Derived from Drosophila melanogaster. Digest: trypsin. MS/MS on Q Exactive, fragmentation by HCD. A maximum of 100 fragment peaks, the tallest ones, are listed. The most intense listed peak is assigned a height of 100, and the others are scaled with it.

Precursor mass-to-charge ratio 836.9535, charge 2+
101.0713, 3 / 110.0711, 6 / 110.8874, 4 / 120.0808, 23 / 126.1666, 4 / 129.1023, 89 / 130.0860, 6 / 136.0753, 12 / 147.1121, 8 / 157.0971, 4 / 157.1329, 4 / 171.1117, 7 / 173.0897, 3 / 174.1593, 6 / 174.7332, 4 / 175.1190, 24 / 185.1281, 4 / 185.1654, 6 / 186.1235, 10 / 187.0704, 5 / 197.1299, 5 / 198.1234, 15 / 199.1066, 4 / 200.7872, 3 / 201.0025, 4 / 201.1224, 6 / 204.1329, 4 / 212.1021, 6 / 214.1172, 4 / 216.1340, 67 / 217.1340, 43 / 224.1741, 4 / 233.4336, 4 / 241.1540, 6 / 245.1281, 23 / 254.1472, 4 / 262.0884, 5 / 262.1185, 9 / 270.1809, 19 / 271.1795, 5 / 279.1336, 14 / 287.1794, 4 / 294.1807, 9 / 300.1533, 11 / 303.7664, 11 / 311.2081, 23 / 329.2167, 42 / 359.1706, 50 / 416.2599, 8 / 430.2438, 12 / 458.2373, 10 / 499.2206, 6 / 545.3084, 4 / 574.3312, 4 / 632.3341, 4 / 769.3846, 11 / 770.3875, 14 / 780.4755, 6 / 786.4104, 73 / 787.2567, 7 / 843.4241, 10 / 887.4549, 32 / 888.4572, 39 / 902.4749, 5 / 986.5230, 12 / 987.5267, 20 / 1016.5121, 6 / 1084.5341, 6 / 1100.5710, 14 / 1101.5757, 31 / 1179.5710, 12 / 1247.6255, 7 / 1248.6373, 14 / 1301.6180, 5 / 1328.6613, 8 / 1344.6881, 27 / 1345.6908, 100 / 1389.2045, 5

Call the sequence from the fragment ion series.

In neutral form, the 2+ precursor at m/z 836.9535 has a mass of 1671.892 Da.

y ladder (C-terminus first), start = water + proton (19.018):
y1 175.1190: +156.1012 = R
y3 416.2599: +241.1409 = possibly L/I + Q
y4 545.3084: +129.0485 = E
y5 632.3341: +87.0257 = S
y7 786.4104: +154.0763 = possibly G + P
y8 887.4549: +101.0445 = T
y9 986.5230: +99.0681 = V
y10 1100.5710: +114.0480 = N
y11 1247.6255: +147.0545 = F
y12 1344.6881: +97.0626 = P
From the last y ion up to MH+: 328.21 = a gap of unknown composition

b ladder from the N-terminus, baseline proton = 1.007:
b2 216.1340: +215.1267 = possibly K + S
b3 329.2167: +113.0827 = L/I

Together the steps give {215.1267}LPFNVT{154.0763}SE{241.1409}R, with each open stretch written as its mass. Leu and Ile weigh the same, so both are written L.

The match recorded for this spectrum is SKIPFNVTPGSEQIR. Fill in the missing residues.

The gap of 215.1267 is SK, calculated 215.127.
The gap of 154.0763 is PG, calculated 154.074.
The gap of 241.1409 is QI, calculated 241.143.
Whole peptide: calculated 1671.894 Da, measured 1671.892.

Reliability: confident, 99%
Assigned peaks: {"y7": 786.4104, "b2": 216.1340, "int(PFN)": 359.1706, "b3": 329.2167, "y8": 887.4549, "y12": 1344.6881, "y1": 175.1190, "Imm-F": 120.0808, "b3-18": 311.2081, "b2-18": 198.1234, "y10": 1100.5710, "y9": 986.5230, "y7-17": 769.3846, "int(PFNV)": 458.2373, "y3": 416.2599, "y11": 1247.6255, "y2-17": 271.1795, "b2-17": 199.1066, "y5": 632.3341, "y4": 545.3084, "Imm-Q": 101.0713}